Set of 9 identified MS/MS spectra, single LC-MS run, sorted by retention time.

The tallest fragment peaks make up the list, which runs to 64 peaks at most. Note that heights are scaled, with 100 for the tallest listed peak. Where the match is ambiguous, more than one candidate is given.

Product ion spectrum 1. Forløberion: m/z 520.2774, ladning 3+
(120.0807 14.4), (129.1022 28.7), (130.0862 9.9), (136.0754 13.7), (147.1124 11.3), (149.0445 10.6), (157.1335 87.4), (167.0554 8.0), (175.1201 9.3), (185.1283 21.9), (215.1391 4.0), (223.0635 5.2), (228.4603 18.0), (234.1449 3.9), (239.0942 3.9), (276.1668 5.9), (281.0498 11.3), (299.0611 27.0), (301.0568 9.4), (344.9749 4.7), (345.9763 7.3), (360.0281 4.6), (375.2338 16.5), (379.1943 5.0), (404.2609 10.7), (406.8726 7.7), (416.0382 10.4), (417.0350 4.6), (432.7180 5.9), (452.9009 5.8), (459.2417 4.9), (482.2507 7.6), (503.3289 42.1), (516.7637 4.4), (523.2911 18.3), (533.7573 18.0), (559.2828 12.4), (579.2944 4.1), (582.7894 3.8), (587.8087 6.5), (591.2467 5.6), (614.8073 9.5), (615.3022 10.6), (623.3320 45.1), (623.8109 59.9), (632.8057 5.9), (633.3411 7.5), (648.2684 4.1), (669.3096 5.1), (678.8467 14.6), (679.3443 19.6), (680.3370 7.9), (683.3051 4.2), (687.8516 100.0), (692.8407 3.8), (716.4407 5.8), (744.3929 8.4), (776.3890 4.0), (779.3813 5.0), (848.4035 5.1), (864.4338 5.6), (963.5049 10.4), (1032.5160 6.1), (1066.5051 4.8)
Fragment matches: 129.1022 [y1-H2O], 130.0862 [y1-NH3], 147.1124 [y1], 157.1335 [a2], 185.1283 [b2], 523.2911 [y8^2], 579.2944 [y9-NH3^2], 587.8087 [y9^2], 623.3320 [y10^2], 678.8467 [y11-H2O^2], 679.3443 [y11-NH3^2], 687.8516 [y11^2], 744.3929 [y12^2], 776.3890 [y6]
Suggested sequence: ALEAELREESQRK 99%
PTMs: none
Mass error: -0.5 ppm
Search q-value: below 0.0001
Order taken from the database: L6-R7, E8-R12

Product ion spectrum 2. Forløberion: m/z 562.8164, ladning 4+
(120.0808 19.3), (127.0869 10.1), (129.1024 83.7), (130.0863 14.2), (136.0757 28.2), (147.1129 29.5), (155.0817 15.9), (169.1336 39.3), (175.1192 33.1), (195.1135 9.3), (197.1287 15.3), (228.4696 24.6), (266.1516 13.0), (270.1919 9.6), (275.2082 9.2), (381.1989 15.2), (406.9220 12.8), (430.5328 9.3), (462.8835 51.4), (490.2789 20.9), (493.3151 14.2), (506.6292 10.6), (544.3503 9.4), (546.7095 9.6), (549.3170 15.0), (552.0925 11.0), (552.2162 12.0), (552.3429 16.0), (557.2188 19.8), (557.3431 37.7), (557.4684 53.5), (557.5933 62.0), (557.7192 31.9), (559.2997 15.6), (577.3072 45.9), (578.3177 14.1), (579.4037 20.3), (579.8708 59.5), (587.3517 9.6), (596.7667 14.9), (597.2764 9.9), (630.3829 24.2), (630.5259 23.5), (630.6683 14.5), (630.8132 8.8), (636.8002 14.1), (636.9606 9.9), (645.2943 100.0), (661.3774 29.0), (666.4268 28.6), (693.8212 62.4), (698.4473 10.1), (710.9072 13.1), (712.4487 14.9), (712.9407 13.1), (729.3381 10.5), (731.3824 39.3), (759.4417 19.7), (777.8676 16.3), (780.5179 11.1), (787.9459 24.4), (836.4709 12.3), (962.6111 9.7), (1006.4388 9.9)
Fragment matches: 129.1024 [y1-H2O], 130.0863 [y1-NH3], 136.0757 [imm. Y], 147.1129 [y1], 275.2082 [y2], 490.2789 [b4], 506.6292 [y13^3], 549.3170 [a5], 559.2997 [b5-H2O], 577.3072 [b5], 661.3774 [y11^2], 710.9072 [y12^2], 731.3824 [b7], 759.4417 [y13^2], 787.9459 [y14^2], 836.4709 [y15^2]
Suggested sequence: RYGLSPGPVTESTRPVYLKK 90%
PTMs: none
Mass error: -0.5 ppm
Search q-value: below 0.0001
Order taken from the database: R1-L4, T10-L18

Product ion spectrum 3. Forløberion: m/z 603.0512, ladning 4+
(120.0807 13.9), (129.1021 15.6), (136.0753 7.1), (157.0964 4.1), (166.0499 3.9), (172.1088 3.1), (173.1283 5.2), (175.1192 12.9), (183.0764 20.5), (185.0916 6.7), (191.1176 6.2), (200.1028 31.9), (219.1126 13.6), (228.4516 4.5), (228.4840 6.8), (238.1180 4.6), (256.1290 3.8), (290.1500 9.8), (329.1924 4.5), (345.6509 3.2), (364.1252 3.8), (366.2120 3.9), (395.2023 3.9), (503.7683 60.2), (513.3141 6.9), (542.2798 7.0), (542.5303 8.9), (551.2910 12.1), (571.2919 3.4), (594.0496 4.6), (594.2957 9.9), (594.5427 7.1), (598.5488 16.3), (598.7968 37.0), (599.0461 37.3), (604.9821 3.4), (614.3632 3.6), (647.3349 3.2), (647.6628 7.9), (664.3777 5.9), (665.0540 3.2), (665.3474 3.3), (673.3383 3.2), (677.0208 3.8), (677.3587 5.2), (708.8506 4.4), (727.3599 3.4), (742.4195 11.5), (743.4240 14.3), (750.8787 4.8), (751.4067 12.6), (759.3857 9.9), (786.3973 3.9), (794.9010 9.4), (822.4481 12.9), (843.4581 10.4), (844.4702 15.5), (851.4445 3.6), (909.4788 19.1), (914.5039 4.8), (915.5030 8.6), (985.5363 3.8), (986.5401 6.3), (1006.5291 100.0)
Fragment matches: 175.1192 [y1], 345.6509 [b6-H2O^2], 364.1252 [b3-NH3], 366.2120 [y6^2], 542.2798 [y19^4], 542.5303 [y19^4 M+1], 598.5488 [prec-H2O^4], 598.7968 [prec-NH3^4], 599.0461 [prec-NH3^4 M+1], 673.3383 [y11^2], 677.0208 [y18^3], 677.3587 [y18^3 M+1], 708.8506 [y12^2], 750.8787 [y13-NH3^2], 759.3857 [y13^2], 786.3973 [y14-NH3^2], 794.9010 [y14^2], 851.4445 [y15^2], 1006.5291 [y18-NH3^2]
Suggested sequence: QDHAQQLATAAEEREASLRER 90%
PTMs: none
Mass error: -1.5 ppm
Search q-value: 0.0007
Order taken from the database: Q1-D2, A4-Q6, A11-E15, A16-E20
Another precursor seems to contribute: FAAATGATPIAGR (2+), giving 219.1126 [b2], 290.1500 [b3], 513.3141 [y5], 614.3632 [y6], 742.4195 [y8], 914.5039 [y10], 985.5363 [y11]

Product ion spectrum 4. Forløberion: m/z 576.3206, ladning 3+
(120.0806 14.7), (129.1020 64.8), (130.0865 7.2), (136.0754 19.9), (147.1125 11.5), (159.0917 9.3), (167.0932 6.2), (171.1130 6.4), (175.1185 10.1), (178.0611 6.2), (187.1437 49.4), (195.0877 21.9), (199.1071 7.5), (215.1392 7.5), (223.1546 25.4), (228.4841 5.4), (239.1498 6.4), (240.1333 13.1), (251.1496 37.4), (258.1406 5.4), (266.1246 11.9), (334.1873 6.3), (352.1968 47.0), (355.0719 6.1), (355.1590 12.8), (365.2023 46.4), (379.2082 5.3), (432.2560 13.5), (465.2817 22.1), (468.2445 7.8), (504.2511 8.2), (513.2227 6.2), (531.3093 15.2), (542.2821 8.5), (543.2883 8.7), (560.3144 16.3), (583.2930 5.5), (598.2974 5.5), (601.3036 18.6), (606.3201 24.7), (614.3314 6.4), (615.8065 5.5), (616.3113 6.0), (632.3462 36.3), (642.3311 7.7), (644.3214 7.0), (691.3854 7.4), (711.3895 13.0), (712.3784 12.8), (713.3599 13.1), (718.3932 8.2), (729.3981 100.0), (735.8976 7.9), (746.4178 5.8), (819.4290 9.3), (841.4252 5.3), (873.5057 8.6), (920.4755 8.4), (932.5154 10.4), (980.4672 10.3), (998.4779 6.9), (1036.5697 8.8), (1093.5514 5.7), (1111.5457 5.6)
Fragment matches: 120.0806 [b2-H2O^2], 129.1020 [y1-H2O], 130.0865 [y1-NH3], 136.0754 [imm. Y], 147.1125 [y1], 239.1498 [b2-H2O], 240.1333 [b2-NH3], 258.1406 [y2-H2O], 691.3854 [b6], 735.8976 [y13^2], 873.5057 [y8], 1036.5697 [y9]
Suggested sequence: KQPSLHYTAAQLLEK 90%
PTMs: none
Mass error: -0.8 ppm
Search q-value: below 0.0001
Order taken from the database: K1-Q2, P3-H6, T8-E14
Another precursor seems to contribute: TIHLPEQLKEDGTLPTNNRK (4+), giving 215.1392 [b2], 352.1968 [b3], 465.2817 [b4], 632.3462 [y5], 729.3981 [y6], 819.4290 [b7], 932.5154 [b8]

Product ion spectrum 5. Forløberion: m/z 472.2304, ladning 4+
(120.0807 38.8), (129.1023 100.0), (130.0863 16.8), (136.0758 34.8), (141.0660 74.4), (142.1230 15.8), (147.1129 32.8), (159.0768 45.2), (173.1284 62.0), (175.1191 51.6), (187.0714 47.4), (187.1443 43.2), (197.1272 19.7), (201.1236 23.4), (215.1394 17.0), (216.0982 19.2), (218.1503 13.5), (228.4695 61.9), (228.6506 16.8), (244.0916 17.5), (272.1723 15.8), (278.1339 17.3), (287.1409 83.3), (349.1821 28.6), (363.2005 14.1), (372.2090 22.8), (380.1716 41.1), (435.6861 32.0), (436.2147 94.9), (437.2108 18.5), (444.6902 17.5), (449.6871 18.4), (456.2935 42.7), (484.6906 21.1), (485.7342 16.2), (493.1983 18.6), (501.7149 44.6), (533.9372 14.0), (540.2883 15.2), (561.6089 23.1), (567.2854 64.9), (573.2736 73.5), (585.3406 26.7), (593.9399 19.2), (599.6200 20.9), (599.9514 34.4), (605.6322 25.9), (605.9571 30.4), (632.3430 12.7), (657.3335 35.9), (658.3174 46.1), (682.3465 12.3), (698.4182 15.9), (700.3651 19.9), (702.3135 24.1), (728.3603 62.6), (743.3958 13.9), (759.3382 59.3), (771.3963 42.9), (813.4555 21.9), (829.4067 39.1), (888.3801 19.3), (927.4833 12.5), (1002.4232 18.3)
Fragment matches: 159.0768 [a2], 173.1284 [int TV-CO], 175.1191 [y1], 187.0714 [b2], 201.1236 [int TV], 216.0982 [int NE-CO], 244.0916 [int NE], 278.1339 [y5-H2O^2], 287.1409 [y5^2], 349.1821 [y3], 380.1716 [y7^2], 435.6861 [y8-H2O^2], 436.2147 [y4], 444.6902 [y8^2], 493.1983 [y9-NH3^2], 501.7149 [y9^2], 567.2854 [y15^3], 573.2736 [y5], 605.6322 [y16^3], 658.3174 [b6], 702.3135 [y6], 759.3382 [y7], 771.3963 [b7], 888.3801 [y8], 1002.4232 [y9]
Suggested sequence: ADTVRDLINEGEHSSSR 99%
PTMs: none
Mass error: -0.0 ppm
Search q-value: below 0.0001
Order taken from the database: T3-D6

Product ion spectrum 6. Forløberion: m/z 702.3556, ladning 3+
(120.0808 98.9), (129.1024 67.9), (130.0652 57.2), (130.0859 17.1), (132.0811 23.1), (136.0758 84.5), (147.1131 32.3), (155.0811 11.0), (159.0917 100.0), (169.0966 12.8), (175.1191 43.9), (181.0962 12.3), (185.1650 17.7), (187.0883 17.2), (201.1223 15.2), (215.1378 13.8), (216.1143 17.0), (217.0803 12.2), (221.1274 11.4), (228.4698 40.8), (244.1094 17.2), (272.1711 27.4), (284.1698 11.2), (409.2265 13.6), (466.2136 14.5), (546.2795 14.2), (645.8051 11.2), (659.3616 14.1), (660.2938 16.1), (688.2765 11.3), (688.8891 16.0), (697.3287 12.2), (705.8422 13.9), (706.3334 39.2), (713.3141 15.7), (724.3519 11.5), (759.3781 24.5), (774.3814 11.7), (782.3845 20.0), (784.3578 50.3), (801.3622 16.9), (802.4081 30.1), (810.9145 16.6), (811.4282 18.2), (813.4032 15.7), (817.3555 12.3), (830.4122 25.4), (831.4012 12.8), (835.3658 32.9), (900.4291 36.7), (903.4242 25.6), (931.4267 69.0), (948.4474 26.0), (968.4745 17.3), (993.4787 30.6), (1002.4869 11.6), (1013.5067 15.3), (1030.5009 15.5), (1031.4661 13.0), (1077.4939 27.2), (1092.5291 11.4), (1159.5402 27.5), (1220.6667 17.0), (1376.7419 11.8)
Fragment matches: 120.0808 [imm. F], 129.1024 [y1-H2O], 130.0859 [y1-NH3], 136.0758 [imm. Y], 147.1131 [y1], 185.1650 [a2], 284.1698 [y2], 759.3781 [y6], 813.4032 [y7-NH3], 830.4122 [y7], 900.4291 [b8], 993.4787 [y8], 1013.5067 [b9], 1092.5291 [y9]
Suggested sequence: IVKDGEEEIVYAVDFNHK 90%
PTMs: none
Mass error: -1.3 ppm
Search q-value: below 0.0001
Order taken from the database: I1-E8, V13-N16

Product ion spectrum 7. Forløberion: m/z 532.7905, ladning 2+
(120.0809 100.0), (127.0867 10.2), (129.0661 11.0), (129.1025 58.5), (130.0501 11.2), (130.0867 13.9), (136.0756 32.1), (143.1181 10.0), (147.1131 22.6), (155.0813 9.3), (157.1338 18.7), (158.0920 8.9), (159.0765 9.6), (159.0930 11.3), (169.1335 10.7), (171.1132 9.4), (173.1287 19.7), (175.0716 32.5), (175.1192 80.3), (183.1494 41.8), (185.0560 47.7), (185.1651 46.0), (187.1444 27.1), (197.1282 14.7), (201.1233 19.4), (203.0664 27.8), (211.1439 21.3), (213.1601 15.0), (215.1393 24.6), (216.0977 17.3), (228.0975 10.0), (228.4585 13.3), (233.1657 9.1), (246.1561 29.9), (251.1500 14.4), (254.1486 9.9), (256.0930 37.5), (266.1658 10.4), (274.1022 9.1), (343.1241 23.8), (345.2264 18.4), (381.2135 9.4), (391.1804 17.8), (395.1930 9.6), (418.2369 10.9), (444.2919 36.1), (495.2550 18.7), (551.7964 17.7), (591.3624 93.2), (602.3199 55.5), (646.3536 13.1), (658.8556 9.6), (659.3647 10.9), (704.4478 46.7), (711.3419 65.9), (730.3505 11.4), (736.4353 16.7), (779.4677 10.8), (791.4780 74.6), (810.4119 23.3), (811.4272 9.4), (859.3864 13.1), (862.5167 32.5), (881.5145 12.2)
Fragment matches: 120.0809 [imm. F], 143.1181 [int VA-CO], 158.0920 [y1-NH3], 159.0765 [int SA], 171.1132 [int VA], 173.1287 [int SL-CO], 175.0716 [a2], 175.1192 [y1], 185.0560 [b2-H2O], 201.1233 [int SL], 203.0664 [b2], 246.1561 [y2], 256.0930 [b3-H2O], 274.1022 [b3], 343.1241 [b4-H2O], 345.2264 [y3], 444.2919 [y4], 591.3624 [y5], 704.4478 [y6], 791.4780 [y7], 862.5167 [y8]
Suggested sequence: DSASLFVVAR 99%
PTMs: none
Mass error: +0.2 ppm
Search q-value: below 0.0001
Order taken from the database: D1-S2

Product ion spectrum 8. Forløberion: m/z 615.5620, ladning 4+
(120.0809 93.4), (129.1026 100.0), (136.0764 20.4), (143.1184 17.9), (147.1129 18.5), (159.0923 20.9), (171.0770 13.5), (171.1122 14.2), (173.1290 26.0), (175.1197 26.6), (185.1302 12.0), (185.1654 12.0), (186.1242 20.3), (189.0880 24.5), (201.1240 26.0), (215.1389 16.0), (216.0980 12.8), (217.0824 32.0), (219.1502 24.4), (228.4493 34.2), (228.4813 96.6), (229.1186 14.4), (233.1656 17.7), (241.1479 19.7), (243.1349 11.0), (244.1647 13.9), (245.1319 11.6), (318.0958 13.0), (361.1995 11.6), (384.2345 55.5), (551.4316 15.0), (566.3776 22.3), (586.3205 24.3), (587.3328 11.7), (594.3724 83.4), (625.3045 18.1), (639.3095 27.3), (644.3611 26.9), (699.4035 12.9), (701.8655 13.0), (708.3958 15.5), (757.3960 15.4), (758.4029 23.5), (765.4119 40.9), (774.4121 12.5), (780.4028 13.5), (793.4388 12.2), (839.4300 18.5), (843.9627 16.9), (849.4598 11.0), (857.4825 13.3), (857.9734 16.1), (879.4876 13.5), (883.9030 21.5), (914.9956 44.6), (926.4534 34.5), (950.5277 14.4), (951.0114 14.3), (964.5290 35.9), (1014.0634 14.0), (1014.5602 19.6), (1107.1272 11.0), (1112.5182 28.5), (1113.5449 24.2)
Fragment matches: 120.0809 [imm. F], 159.0923 [imm. W], 175.1197 [y1], 241.1479 [b4^2], 318.0958 [int SDD], 361.1995 [y2], 384.2345 [b3], 566.3776 [a5], 594.3724 [b5], 625.3045 [y9^2], 639.3095 [y4], 839.4300 [y6], 883.9030 [y14^2], 926.4534 [y7]
Suggested sequence: NRLPIVSDDLSHWSSIFMWR 99%
PTMs: none
Mass error: -1.1 ppm
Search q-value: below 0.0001
Order taken from the database: N1-L3, S7-S11, H12-W13, S15-I16, F17-M18

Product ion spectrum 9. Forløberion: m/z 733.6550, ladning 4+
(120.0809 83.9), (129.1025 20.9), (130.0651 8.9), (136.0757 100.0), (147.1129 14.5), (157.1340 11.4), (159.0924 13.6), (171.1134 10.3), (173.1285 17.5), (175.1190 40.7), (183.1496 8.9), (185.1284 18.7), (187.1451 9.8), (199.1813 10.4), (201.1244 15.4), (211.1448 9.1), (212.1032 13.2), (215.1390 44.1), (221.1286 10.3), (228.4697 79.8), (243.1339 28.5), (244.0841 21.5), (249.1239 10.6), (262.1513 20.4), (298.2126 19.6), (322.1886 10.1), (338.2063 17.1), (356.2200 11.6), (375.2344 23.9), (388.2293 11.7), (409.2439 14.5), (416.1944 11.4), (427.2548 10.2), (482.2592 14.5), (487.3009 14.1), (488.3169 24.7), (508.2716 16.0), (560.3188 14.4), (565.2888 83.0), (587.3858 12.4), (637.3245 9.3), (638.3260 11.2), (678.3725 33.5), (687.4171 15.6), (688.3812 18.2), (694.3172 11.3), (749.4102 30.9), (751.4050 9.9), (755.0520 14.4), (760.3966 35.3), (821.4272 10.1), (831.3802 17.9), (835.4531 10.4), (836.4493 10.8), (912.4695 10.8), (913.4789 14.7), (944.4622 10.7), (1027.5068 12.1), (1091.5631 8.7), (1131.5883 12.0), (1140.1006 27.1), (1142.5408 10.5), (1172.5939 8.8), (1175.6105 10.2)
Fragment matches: 129.1025 [y1-H2O], 147.1129 [y1], 215.1390 [a2], 243.1339 [b2], 298.2126 [int ILA], 338.2063 [b3-H2O], 356.2200 [b3], 409.2439 [b4-H2O], 416.1944 [y7^2], 427.2548 [b4], 638.3260 [int PNQNAL], 694.3172 [y6], 760.3966 [y20^3], 821.4272 [y14^2], 831.3802 [y7], 913.4789 [y16^2], 944.4622 [y8], 1091.5631 [y19^2], 1131.5883 [y20-NH3^2], 1140.1006 [y20^2], 1172.5939 [y10]
Suggested sequence: EILALIPNQNALLKDLDILHNSSQMK 90%
PTMs: none
Mass error: +0.3 ppm
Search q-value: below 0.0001
Order taken from the database: E1-I2, N8-N10, A11-L12, L13-L16, D17-I18, N21-M25

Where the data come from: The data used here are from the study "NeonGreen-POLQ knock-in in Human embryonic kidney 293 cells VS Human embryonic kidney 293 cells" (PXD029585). The sample analysed here came from Homo sapiens. Experimental condition: strain: HEK-293T; material: nuclear extract; extract: mNeonGreen-Trap immunoprecipitation. Proteins were subjected to digestion with trypsin. The instrument in this experiment was Orbitrap Exploris 480; ions were fragmented by HCD.